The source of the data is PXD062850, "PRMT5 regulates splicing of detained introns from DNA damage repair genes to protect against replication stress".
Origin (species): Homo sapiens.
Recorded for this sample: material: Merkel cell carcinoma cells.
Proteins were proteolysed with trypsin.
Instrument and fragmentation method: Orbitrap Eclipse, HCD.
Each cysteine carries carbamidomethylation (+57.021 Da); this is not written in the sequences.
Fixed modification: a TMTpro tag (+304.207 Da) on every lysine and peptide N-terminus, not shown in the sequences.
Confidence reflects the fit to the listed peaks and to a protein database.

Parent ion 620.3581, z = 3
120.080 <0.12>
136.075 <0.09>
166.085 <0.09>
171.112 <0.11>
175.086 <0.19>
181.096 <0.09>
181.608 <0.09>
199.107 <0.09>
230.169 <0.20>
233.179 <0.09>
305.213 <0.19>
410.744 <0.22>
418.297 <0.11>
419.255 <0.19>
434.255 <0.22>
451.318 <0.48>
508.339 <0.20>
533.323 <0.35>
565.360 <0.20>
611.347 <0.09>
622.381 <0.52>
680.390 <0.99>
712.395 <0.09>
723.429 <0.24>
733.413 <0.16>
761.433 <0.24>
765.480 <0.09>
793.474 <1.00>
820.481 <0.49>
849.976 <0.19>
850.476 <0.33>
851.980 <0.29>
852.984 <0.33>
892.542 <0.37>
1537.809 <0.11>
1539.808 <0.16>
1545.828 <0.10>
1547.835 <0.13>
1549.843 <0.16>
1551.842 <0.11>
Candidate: EVFLVM(+15.99)PTGGGK
Probability correct: 99%
Modifications: oxidation on M6 | Elemental formula: C72[13C]14H141N15[15N]4O23S | Explained intensity: 63% | Bonds covered: 11 of 11 | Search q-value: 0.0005 | Order not fixed by the main ion series: none
Interpreted peaks:
451.318,y1
508.339,y2
565.360,y3
622.381,y4
723.429,y5
820.481,y6
410.744,y6++
434.255,b1
533.323,b2
680.390,b3
793.474,b4
892.542,b5
765.480,a4
171.112,int. PT-CO
181.096,int. PT-H2O
199.107,int. PT
120.080,F immonium
305.213,intact tag